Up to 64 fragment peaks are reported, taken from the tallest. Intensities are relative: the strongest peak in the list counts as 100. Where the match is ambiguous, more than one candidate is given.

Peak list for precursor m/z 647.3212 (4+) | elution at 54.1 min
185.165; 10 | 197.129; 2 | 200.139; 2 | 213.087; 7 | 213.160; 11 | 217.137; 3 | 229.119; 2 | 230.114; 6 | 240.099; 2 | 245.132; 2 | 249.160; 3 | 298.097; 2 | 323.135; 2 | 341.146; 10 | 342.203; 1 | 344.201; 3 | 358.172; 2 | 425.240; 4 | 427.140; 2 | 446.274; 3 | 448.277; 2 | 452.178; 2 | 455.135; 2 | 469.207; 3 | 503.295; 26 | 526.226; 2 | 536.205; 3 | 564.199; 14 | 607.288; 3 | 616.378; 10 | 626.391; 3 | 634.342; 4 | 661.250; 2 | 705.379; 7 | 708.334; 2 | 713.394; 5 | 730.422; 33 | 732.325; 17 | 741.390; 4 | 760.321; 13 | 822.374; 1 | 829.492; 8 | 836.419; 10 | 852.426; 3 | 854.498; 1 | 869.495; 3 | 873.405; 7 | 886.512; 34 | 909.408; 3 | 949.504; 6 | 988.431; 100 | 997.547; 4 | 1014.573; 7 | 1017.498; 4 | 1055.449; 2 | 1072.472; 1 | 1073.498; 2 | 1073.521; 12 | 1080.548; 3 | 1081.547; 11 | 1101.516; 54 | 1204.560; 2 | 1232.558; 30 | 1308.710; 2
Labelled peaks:
| m/z | ion |
|---|---|
| 446.274 | y4 |
| 503.295 | y5 +G |
| 616.378 | y6 +L |
| 730.422 | y7 +N |
| 829.492 | y8 +V |
| 886.512 | y9 +G |
| 1014.573 | y10 +Q |
| 298.097 | b2 +HC(cam) |
| 427.140 | b3 +E |
| 564.199 | b4 +H |
| 661.250 | b5 +P |
| 760.321 | b6 +V |
| 873.405 | b7 +I |
| 988.431 | b8 +D |
| 1101.516 | b9 +L |
| 1232.558 | b10 +M |
| 713.394 | y7-17 |
| 997.547 | y10-17 |
| 536.205 | a4 |
| 732.325 | a6 |
| 1073.521 | a9 |
| 1204.560 | a10 |
| 197.129 | int(PV) |
| 213.087 | int(PD) |
| 217.137 | int(LM-28) |
| 229.119 | int(ID) |
| 245.132 | int(LM) |
| 341.146 | int(PDQ) |
| 342.203 | int(IDL) |
| 425.240 | int(PVID) |
| 469.207 | int(PDQQ) |
| 526.226 | int(PDQQG) |
Hits:
#1 HC(cam)EHPVIDLMPDQQGVNLGGTLR	0.99
PTMs: carbamidomethylation on C2; Intensity explained: 78%; Bond coverage: 16 of 22; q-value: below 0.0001; Order taken from the database: H1-C2, P11-Q13, G20-R23
Likely interfering peptide: LVMLMAGETSIK, 2+, precursor 646.85. Ions: b2 213.160, b3 344.201, y4 448.277, y6 634.342, y7 705.379, y8 836.419, y9 949.504, y10 1080.548

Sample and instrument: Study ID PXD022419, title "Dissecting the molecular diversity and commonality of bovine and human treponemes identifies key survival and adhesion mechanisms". Conditions of this sample: organism: Treponema phagedenis; material: cell pellet. The proteins had been digested by trypsin. Note that the instrument was Q Exactive.